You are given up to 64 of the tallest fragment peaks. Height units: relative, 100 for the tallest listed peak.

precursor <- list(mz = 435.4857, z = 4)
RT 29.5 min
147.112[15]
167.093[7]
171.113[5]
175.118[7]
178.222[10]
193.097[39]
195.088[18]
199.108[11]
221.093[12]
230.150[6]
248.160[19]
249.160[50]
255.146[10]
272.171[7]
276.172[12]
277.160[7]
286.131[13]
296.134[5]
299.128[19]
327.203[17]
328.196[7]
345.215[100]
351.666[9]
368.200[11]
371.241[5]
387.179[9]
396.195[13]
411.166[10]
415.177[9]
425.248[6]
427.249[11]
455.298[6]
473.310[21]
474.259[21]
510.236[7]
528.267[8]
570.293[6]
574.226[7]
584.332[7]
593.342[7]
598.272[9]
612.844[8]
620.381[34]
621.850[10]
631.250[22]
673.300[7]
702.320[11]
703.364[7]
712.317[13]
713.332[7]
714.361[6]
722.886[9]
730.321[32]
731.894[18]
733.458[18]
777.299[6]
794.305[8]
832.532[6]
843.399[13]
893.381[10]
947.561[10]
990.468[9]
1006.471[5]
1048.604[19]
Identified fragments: 147.11: y1, 248.16: y2, 345.22: y3, 473.31: y4, 620.38: y5, 733.46: y6, 832.53: y7, 947.56: y8, 1048.60: y9, 593.34: y10²⁺, 621.85: y11²⁺, 703.36: y12²⁺, 731.89: y13²⁺, 277.16: b2, 1006.47: b9, 230.15: y2-H2O, 327.20: y3-H2O, 455.30: y4-H2O, 584.33: y10-H2O²⁺, 612.84: y11-H2O²⁺, 722.89: y13-H2O²⁺, 673.30: b6-H2O, 249.16: a2, 167.09: int(GH-CO), 171.11: int(PT-CO), 193.10: int(YG-CO), 195.09: int(GH), 199.11: int(PT), 221.09: int(YG), 276.17: int(FK), 296.13: int(GHT), 411.17: int(GHTD), 415.18: int(GYGH)
Match: LYGYGHTDVLFKPTK - 99%
Molecular formula: C83H123N19O22
Protein match: Uncharacterized protein (I4F81_012801, A0ACC3CK76)
Neutral mass: 1737.914 Da

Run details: Taxonomy: Pyropia haitanensis. Sample details: material: thalli; treatment: desiccation to 5% relative water content. The peptides come from proteins digested with trypsin. Precursors were fragmented using HCD; instrument: Orbitrap Fusion Lumos.